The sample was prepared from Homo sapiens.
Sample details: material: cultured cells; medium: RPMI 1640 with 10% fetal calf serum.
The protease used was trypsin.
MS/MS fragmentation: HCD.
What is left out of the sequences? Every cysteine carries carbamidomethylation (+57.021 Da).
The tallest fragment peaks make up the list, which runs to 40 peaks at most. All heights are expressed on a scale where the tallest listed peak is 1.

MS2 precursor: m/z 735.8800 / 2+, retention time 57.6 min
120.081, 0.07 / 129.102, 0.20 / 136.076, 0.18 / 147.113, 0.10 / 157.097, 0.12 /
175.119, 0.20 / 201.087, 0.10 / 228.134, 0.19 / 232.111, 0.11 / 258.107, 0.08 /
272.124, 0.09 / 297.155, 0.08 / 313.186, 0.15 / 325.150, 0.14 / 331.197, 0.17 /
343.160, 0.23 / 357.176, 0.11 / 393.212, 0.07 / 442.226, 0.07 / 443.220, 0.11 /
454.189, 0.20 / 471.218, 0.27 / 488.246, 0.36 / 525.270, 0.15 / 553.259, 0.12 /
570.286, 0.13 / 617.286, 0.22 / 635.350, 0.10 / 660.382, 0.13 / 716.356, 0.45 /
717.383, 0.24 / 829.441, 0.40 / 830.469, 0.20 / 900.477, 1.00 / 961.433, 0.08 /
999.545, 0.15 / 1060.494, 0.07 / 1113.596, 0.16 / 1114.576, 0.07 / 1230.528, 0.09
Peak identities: 175.119 y1 +R; 488.246 y4 +PSE; 617.286 y5 +E; 716.356 y6 +V; 829.441 y7 +I; 900.477 y8 +A; 999.545 y9 +V; 1113.596 y10 +N; 157.097 b2 +VG; 228.134 b3 +A; 357.176 b4 +E; 471.218 b5 +N; 570.286 b6 +V; 442.226 y8-NH3²⁺; 454.189 b5-NH3; 553.259 b6-NH3; 129.102 a2; 201.087 internal-AE; 258.107 internal-GAE; 325.150 internal-ENV-H2O; 343.160 internal-ENV
Potential peptides:
- VGAENVAIVEPSER selected as M+1 - 90%
PTMs: none
Calculated monoisotopic mass: 1468.7522 Da
Intensity explained: 68%
Cleavages seen: 10 of 13
Precursor neutral mass: 1469.745 Da (M+1 peak)